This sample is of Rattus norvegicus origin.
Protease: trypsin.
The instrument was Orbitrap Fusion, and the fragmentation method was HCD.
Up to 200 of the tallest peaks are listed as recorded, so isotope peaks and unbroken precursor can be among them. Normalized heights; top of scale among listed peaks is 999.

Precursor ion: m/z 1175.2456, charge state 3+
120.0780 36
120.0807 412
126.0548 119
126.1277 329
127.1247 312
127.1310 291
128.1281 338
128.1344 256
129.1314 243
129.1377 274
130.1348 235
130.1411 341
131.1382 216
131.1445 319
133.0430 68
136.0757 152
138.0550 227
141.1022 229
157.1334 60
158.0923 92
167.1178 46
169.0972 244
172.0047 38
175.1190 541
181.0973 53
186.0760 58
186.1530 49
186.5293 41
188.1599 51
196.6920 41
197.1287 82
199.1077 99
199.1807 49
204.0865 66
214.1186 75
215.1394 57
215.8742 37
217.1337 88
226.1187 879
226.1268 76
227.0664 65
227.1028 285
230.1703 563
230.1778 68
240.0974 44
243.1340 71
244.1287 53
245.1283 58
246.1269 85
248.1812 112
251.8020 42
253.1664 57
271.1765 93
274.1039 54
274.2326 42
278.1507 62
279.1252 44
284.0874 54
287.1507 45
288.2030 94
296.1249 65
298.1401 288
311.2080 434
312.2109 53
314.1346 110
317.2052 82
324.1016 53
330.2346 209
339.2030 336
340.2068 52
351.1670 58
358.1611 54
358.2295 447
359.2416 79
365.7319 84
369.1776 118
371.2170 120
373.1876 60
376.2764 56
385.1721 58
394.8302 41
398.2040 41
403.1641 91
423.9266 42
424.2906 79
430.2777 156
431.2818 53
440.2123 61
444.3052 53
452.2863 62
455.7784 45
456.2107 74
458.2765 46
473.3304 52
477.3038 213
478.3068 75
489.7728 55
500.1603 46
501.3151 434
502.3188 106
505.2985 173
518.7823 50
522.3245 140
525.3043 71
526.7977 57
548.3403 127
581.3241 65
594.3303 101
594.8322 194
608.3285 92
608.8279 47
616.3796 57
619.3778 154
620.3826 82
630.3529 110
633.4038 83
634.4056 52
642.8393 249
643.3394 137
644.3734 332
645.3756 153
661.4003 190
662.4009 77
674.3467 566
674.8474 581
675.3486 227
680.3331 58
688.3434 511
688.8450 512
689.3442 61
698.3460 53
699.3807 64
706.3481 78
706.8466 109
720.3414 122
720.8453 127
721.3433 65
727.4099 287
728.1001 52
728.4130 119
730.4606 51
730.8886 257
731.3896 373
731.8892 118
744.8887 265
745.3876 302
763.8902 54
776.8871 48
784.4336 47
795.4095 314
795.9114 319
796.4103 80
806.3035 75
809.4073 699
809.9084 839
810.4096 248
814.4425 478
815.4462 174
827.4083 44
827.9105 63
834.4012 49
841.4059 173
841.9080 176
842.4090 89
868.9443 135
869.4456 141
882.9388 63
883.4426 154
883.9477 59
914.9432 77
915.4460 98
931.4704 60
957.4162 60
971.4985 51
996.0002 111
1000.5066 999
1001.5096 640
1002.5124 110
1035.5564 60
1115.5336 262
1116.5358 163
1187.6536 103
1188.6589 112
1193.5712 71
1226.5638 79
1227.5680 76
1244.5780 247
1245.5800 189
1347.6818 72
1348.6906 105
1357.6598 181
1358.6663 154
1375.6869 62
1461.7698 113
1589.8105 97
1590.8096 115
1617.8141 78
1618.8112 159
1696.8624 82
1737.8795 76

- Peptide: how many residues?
  The peptide is 30 residues long.

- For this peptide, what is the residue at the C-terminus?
  Arginine, R.

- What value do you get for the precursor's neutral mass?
  M = (m/z − 1.00728) × 3 = 3522.715 Da.

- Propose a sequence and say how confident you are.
  [+229.1629]-QFRPPM[+15.9949]GGYC[+57.0215]LEFPAGLIEDGESPEAAALR - almost certain, 99%

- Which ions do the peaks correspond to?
  175.1190 = y1 | 288.2030 = y2 | 359.2416 = y3 | 430.2777 = y4 | 501.3151 = y5 | 630.3529 = y6 | 727.4099 = y7 | 814.4425 = y8 | 1000.5066 = y10 | 1115.5336 = y11 | 1244.5780 = y12 | 1357.6598 = y13 | 358.2295 = b1 | 505.2985 = b2 | 661.4003 = b3 | 720.3414 = b10++ | 776.8871 = b11++ | 841.4059 = b12++ | 914.9432 = b13++ | 158.0923 = y1-NH3 | 271.1765 = y2-NH3 | 1226.5638 = y12-H2O | 644.3734 = b3-NH3 | 371.2170 = b4-NH3++ | 1375.6869 = b10-CH4SO | 1617.8141 = b12-CH4SO | 330.2346 = a1 | 477.3038 = a2 | 633.4038 = a3 | 214.1186 = internal-AAA | 226.1187 = internal-PAG | 274.1039 = internal-GES | 296.1249 = internal-ESP-H2O | 298.1401 = internal-PEA | 314.1346 = internal-ESP | 339.2030 = internal-PAGL | 358.1611 = internal-IED | 369.1776 = internal-PEAA | 373.1876 = internal-FPAG | 385.1721 = internal-SPEA | 403.1641 = internal-C[+57.0215]LE | 440.2123 = internal-PEAAA | 452.2863 = internal-PAGLI | 120.0807 = imm F | 133.0430 = imm C(cam) | 136.0757 = imm Y | 230.1703 = tag ion | 126.1277 = tag reporter | 127.1247 = tag reporter | 127.1310 = tag reporter | 128.1281 = tag reporter | 128.1344 = tag reporter | 129.1314 = tag reporter | 129.1377 = tag reporter | 130.1348 = tag reporter | 130.1411 = tag reporter | 131.1382 = tag reporter | 131.1445 = tag reporter | 340.2068 = internal-PAGL iso1 | 431.2818 = y4 iso1 | 478.3068 = a2 iso1 | 502.3188 = y5 iso1 | 634.4056 = a3 iso1 | 645.3756 = b3-NH3 iso1 | 662.4009 = b3 iso1 | 720.8453 = b10++ iso1 | 721.3433 = b10++ iso2 | 728.4130 = y7 iso1 | 815.4462 = y8 iso1 | 841.9080 = b12++ iso1 | 842.4090 = b12++ iso2 | 915.4460 = b13++ iso1 | 1001.5096 = y10 iso1 | 1002.5124 = y10 iso2 | 1116.5358 = y11 iso1 | 1227.5680 = y12-H2O iso1 | 1245.5800 = y12 iso1 | 1358.6663 = y13 iso1